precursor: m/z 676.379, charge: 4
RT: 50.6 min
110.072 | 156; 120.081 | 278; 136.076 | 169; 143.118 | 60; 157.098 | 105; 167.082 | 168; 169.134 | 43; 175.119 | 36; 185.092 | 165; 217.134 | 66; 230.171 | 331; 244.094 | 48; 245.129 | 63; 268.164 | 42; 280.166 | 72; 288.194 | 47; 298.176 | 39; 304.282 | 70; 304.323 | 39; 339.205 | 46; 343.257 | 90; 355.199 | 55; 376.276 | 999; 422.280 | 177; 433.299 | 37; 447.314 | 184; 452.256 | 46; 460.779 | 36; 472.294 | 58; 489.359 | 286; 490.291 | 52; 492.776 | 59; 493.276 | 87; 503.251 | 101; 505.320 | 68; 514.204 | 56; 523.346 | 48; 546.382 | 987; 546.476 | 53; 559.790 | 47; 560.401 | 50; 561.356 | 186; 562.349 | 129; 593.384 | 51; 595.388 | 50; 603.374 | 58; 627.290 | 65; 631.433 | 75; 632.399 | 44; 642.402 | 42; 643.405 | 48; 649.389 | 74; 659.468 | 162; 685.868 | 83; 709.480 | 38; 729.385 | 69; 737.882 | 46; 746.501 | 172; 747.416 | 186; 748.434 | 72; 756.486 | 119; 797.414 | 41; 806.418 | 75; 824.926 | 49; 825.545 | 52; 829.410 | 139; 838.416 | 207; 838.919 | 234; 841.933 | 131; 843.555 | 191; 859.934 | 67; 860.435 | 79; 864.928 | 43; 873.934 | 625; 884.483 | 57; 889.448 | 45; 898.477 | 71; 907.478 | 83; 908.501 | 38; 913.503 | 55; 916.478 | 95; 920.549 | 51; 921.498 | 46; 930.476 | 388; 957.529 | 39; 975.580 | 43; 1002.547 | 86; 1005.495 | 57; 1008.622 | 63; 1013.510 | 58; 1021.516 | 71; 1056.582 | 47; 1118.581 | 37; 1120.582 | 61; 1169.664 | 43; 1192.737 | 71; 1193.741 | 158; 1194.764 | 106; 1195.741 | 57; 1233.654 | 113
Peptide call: (tmt)-M(ox)LISSEDVLHSW(diox)AIPSLGLK(tmt) [90%]
Chemical formula: C116[13C]8H202N26[15N]2O36S
Intensity explained: 57%
Bonds covered: 15 of 19
Source protein: Cytochrome c oxidase subunit 2 (Mt-co2, Q5UAJ6)
Order not fixed by the main ion series: M1-L2, S4-D7
Fragment matches: 110.07 imm(H), 157.10 internal PS-28, 167.08 internal PS-18, 185.09 internal PS, 230.17 whole tag, 280.17 internal IPS-18, 298.18 internal IPS, 355.20 internal PSLG, 376.28 y1, 422.28 y6^2, 489.36 y2, 490.29 b2, 514.20 internal HSW(diox)A, 546.38 y3, 603.37 b3, 659.47 y4, 685.87 b10^2, 729.39 b11^2, 746.50 y5, 825.55 y6-18, 829.41 b12-18^2, 838.42 b12^2, 838.92 b12^2 iso1, 843.56 y6, 864.93 b13-18^2, 873.93 b13^2, 930.48 b14^2, 1013.51 b16-18^2, 1021.52 b7, 1056.58 b8-64, 1120.58 b8, 1169.66 b9-64, 1233.65 b9

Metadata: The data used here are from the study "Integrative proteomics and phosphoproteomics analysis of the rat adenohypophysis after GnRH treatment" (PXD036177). Sample source (organism): Rattus norvegicus. Sample details: material: adenohypophysis; multiplexed conditions: negative control and GnRH (gonadorelin) treated. For digestion, trypsin was used. Fragment spectra were generated by HCD and measured on Q Exactive HF.